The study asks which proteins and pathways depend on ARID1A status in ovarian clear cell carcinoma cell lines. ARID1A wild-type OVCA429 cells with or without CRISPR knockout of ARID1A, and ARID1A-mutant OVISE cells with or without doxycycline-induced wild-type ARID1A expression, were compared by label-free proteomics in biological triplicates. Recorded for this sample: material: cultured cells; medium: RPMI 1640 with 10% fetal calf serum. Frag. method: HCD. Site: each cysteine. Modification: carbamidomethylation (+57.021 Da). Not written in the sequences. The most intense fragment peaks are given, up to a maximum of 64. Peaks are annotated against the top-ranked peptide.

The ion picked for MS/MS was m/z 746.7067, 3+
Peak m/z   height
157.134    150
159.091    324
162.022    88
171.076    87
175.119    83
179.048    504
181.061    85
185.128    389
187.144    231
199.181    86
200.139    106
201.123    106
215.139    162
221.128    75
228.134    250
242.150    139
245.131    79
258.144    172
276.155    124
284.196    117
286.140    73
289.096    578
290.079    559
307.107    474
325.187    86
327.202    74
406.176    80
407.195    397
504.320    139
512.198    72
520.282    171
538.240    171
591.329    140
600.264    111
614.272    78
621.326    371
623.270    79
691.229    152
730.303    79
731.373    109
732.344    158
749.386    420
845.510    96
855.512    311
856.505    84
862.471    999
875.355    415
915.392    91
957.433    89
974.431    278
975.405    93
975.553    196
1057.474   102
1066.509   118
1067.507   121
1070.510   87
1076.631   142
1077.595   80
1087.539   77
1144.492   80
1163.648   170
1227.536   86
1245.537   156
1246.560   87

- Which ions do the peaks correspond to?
  276.155	y2 +EK
407.195	y3 +M
520.282	y4 +I
621.326	y5 +T
749.386	y6 +Q
862.471	y7 +L
975.553	y8 +I
185.128	b2 +IA
284.196	b3 +V
875.355	b9
974.431	b10 +V
258.144	y2-H2O
731.373	y6-H2O
1144.492	b12-H2O
1245.537	b13-H2O
157.134	a2
187.144	int. TI-CO
201.123	int. VT
215.139	int. TI
228.134	int. AVG
242.150	int. LQ
245.131	int. IM

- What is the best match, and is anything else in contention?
  1) IAVGSCN[+0.9840]GDVTSTILQTIMEK - 0.99

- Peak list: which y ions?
  y2, y3, y4, y5, y6, y7 and y8.